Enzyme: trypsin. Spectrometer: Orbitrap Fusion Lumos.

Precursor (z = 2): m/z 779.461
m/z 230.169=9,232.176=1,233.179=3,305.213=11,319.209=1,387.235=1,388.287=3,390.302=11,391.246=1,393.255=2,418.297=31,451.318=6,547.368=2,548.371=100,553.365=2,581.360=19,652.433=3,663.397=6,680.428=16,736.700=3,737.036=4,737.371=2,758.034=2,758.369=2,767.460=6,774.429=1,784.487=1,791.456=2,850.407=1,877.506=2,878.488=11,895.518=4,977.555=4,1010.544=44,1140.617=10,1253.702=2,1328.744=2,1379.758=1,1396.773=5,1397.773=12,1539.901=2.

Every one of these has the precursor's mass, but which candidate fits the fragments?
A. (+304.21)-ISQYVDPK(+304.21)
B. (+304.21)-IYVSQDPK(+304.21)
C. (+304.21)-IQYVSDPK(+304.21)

(+304.21)-IYVSQDPK(+304.21), candidate B.

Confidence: firm, 99%
What each peak is: {"305.21": "tag ion", "390.30": "a1+", "418.30": "b1+", "451.32": "y1+", "548.37": "y2+", "553.37": "a2+", "581.36": "b2+", "652.43": "a3+", "663.40": "y3+", "680.43": "b3+", "767.46": "b4+", "774.43": "y4-NH3+", "791.46": "y4+", "877.51": "b5-H2O+", "878.49": "y5+", "895.52": "b5+", "977.56": "y6+", "1010.54": "b6+", "1140.62": "y7+"}